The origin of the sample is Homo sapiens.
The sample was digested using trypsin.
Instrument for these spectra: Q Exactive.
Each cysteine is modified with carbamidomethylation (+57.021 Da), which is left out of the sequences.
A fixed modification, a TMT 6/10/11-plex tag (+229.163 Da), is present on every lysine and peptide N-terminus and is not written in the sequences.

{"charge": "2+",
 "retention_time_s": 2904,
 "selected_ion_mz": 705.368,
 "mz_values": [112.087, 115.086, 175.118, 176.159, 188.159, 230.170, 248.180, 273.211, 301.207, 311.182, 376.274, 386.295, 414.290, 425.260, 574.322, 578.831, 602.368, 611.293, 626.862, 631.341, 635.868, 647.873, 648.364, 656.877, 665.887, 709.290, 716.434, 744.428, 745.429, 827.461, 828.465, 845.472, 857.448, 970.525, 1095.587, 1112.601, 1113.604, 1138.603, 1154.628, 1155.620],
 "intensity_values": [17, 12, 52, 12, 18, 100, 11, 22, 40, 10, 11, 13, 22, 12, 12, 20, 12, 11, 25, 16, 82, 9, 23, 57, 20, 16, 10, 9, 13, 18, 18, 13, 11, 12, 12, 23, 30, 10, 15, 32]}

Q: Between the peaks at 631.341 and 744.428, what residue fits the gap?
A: Peak-to-peak difference 113.087; matches leucine or isoleucine (L/I), residue mass 113.084.

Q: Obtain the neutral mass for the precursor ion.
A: Neutral mass: 1408.721 Da; formula: (m/z − 1.00728) × 2.

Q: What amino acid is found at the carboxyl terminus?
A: That is arginine (R).

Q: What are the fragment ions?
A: y1 (175.118), b1 (301.207), b2 (414.290), b3 (574.322), b4 (631.341), b5 (744.428), b6-H3PO4 (827.461), a1 (273.211), a2 (386.295), a5 (716.434), internal-PGR (311.182), imm R-NH3 (112.087), cleaved tag (230.170), b6-H3PO4 iso1 (828.465)

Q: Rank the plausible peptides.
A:
1. AICGLT[Phospho]PGRR	confident